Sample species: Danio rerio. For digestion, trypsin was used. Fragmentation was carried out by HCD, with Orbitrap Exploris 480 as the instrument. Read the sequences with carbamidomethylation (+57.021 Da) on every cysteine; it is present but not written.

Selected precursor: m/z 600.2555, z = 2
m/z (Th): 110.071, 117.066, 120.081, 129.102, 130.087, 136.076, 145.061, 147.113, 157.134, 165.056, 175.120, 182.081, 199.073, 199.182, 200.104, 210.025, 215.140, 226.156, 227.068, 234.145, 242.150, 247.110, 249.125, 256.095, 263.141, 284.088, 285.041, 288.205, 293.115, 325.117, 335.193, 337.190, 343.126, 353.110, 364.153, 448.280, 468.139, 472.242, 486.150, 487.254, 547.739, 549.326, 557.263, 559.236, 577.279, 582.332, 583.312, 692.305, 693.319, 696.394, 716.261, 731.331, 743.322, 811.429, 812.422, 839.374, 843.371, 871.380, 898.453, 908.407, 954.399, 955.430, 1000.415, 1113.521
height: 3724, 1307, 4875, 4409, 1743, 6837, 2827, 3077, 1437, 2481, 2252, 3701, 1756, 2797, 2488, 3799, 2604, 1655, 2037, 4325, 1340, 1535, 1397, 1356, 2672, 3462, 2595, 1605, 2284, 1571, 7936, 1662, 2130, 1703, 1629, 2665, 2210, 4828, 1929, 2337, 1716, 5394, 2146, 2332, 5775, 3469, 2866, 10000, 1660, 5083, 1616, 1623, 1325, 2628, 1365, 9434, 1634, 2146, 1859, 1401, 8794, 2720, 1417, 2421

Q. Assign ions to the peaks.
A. {"y1 +R": 175.120, "y2 +L": 288.205, "y4 +CE": 577.279, "y5 +D": 692.305, "y6 +F": 839.374, "y7 +D": 954.399, "b2 +SG": 145.061, "y9-H2O 2+": 547.739, "b4-H2O": 343.126, "a2": 117.066, "internal-TDF": 364.153, "imm. F": 120.081}

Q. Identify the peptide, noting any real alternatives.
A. SGTDFDCELR, probability 0.99

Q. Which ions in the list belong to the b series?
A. b2.

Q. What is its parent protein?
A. Heterogeneous nuclear ribonucleoprotein K, like isoform X1 (hnrpkl, A0AC58JIA3), residues 126 to 135.

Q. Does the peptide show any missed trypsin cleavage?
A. It has none.